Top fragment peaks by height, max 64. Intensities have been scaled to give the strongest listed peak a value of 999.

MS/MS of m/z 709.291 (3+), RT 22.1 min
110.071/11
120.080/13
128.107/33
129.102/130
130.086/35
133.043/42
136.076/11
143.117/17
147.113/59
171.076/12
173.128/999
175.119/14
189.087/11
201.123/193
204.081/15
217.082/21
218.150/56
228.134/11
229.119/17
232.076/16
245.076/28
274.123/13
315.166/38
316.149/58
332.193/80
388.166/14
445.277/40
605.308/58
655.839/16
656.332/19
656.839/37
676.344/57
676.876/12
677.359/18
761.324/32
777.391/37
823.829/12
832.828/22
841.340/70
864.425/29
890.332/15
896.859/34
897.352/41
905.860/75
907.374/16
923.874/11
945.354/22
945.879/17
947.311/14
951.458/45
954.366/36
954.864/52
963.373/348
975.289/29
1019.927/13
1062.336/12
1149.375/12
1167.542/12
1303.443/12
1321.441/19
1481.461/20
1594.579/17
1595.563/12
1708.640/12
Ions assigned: y1 at 147.113, y2 at 218.150, y3 at 332.193, y4 at 445.277, y5 at 605.308, y6 at 676.344, y7 at 777.391, y8 at 864.425, y9 at 951.458, y13^2 at 761.324, y14^2 at 841.340, y15^2 at 905.860, y16^2 at 963.373, b2 at 201.123, b3 at 316.149, b16^2 at 954.864, y1-H2O at 129.102, y1-NH3 at 130.086, y3-NH3 at 315.166, y14-NH3^2 at 832.828, y15-H2O^2 at 896.859, y15-NH3^2 at 897.352, y16-H2O^2 at 954.366, a2 at 173.128, internal ST-H2O at 171.076, internal ST at 189.087, internal AC[+57.0215]-CO at 204.081, internal SE at 217.082, internal LN at 228.134, internal LD at 229.119, internal AC[+57.0215] at 232.076, internal DE at 245.076, internal C[+57.0215]L at 274.123, internal C[+57.0215]LN at 388.166, imm. H at 110.071, imm. C(cam) at 133.043
Best match: SLDEC[+57.0215]C[+57.0215]H[+57.0215]SESSTAC[+57.0215]LNAK [moderate, 70%]
Measured neutral mass: 2124.851 Da

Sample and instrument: The sample was obtained from Homo sapiens. The sample: strain: LN308 glioblastoma cell line; material: conditioned medium (secretome); medium: serum-free DMEM; extract: ethanol-precipitated proteins, tryptic digest. Digest: trypsin. Fragmentation: HCD; instrument: Q Exactive.